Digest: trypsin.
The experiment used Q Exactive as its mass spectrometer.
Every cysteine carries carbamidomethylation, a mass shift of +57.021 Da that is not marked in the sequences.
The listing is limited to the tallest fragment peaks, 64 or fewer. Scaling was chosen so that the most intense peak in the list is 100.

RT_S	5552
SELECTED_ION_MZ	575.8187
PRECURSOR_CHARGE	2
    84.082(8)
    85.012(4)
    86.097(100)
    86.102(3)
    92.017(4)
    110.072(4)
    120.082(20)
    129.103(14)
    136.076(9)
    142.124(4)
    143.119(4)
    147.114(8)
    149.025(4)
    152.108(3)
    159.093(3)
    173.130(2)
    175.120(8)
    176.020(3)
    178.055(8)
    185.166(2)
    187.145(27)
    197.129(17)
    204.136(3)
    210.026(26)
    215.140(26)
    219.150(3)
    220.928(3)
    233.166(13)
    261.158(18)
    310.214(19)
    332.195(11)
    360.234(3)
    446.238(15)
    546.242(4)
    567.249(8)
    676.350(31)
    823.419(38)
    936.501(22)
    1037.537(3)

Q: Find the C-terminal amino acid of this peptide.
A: Lysine (K).

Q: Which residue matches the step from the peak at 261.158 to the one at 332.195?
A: The gap comes to 71.037. The residue that fits is alanine (A), residue mass 71.037.

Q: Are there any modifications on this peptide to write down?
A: No, none to report.

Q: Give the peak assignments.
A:
147.11 → y1 +K
204.14 → y2 +G
261.16 → y3 +G
332.20 → y4 +A
446.24 → y5 +N
676.35 → y7 +VM
823.42 → y8 +F
936.50 → y9 +L
215.14 → b2 +LT
129.10 → y1-H2O
197.13 → b2-H2O
310.21 → b3-H2O
187.15 → a2
84.08 → imm. K-NH3
86.10 → imm. L/I
120.08 → imm. F

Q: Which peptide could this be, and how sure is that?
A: LTLFVMNAGGK [99%]

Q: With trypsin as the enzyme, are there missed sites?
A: No.

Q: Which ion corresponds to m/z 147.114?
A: The signal at m/z 147.114 is annotated y1: the last residue (K), charge 1+.

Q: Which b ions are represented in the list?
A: b2.